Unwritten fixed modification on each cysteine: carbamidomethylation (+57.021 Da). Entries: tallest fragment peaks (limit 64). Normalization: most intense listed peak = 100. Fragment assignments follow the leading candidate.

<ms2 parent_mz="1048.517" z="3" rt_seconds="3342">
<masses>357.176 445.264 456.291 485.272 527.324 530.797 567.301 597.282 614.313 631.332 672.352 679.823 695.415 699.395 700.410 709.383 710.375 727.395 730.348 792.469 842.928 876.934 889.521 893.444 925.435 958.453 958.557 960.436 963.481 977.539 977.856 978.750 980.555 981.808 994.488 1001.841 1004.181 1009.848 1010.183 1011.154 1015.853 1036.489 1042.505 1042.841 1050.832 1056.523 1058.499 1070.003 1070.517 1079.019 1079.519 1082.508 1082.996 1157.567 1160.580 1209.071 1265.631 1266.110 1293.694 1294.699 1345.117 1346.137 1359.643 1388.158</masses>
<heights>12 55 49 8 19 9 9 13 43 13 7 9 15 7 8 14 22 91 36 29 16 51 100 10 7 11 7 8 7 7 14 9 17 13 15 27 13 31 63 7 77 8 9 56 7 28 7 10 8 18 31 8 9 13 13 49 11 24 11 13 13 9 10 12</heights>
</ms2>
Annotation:
ion	m/z
int. INE	357.176
y9^2	445.264
y4	456.291
b5	485.272
y5	527.324
b10-17^2	530.797
b6-17	597.282
b6	614.313
y13^2	679.823
y7	695.415
b7-18	709.383
b7-17	710.375
b7	727.395
y14^2	730.348
y8	792.469
b15^2	842.928
y17^2	876.934
y9	889.521
b16^2	893.444
y18^2	960.436
b9	980.555
y27^3	981.808
parent-98^3	1015.853
parent-18^3	1042.505
parent-17^3	1042.841
y10	1056.523
b20-98^2	1079.019
b20-98^2 iso1	1079.519
y11	1157.567
y22^2	1209.071
b12-98	1293.694
b12-98 iso1	1294.699
Peptide call: LSGINEIPRPFS[+79.9663]PPVTSNTS[+79.9663]PPPAAPLAR (secure)
Modified residues: phosphorylation on S12 and phosphorylation on S20; Calculated mass: 3142.5254 Da; Intensity explained: 70%; Bond coverage: 16 of 28; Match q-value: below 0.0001; Protein: F-BAR domain only protein 2 (FCHO2, Q0JRZ9); Precursor neutral mass: 3142.529 Da; Residues whose order the peaks leave open: L1-S2, G3-N5, P8-R9, P10-F11, P13-V15, S17-N18, P23-A24, P26-R29

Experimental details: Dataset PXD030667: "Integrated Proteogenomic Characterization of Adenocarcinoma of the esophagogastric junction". Sample species: Homo sapiens. Digestion protease: trypsin. The instrument used was autoflex.